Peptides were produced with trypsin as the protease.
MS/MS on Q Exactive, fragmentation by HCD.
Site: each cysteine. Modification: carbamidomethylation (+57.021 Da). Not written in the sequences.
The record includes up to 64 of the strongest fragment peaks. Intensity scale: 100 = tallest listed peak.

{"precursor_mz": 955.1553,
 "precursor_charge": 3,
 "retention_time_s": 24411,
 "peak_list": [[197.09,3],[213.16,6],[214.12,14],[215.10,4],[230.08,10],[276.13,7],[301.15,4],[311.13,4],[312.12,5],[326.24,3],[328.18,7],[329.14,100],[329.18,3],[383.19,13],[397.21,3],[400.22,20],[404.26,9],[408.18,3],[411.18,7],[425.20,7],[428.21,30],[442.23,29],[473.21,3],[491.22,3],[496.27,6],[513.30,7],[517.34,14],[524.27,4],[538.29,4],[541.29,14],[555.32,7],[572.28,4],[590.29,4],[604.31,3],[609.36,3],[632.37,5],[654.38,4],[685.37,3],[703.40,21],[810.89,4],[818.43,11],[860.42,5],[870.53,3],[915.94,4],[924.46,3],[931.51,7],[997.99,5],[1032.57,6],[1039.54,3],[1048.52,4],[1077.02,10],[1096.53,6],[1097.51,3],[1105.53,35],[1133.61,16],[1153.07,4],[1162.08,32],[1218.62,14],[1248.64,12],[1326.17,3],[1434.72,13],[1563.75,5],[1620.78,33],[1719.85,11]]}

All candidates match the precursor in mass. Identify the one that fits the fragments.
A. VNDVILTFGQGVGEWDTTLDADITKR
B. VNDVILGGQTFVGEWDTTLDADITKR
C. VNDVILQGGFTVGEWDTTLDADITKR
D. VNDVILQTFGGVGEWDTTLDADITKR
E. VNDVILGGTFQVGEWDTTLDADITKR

Chosen: E (VNDVILGGTFQVGEWDTTLDADITKR). Per candidate, the matched b and y ions number 23 for A, 25 for B, 23 for C, 23 for D and 27 for E.

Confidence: confident, 99%
Interpreted peaks:
b2-17: 197.09
internal VI: 213.16
b2: 214.12
internal DV: 215.10
internal ND: 230.08
internal FQ: 276.13
a3: 301.15
b3-18: 311.13
b3-17: 312.12
internal VIL: 326.24
internal DVI: 328.18
b3: 329.14
a4: 400.22
y3: 404.26
b4-17: 411.18
b4: 428.21
internal NDVI: 442.23
a5: 513.30
y4: 517.34
b5-17: 524.27
b5: 541.29
y5: 632.37
b6: 654.38
y6: 703.40
y14^2: 810.89
y7: 818.43
y15^2: 860.42
y16-17^2: 915.94
y16^2: 924.46
y8: 931.51
y17^2: 997.99
y9: 1032.57
y18^2: 1048.52
y19^2: 1077.02
y20-18^2: 1096.53
y20^2: 1105.53
y10: 1133.61
y21-18^2: 1153.07
y21^2: 1162.08
y22^2: 1218.62
y11: 1248.64
y12: 1434.72
y13: 1563.75
y14: 1620.78
y15: 1719.85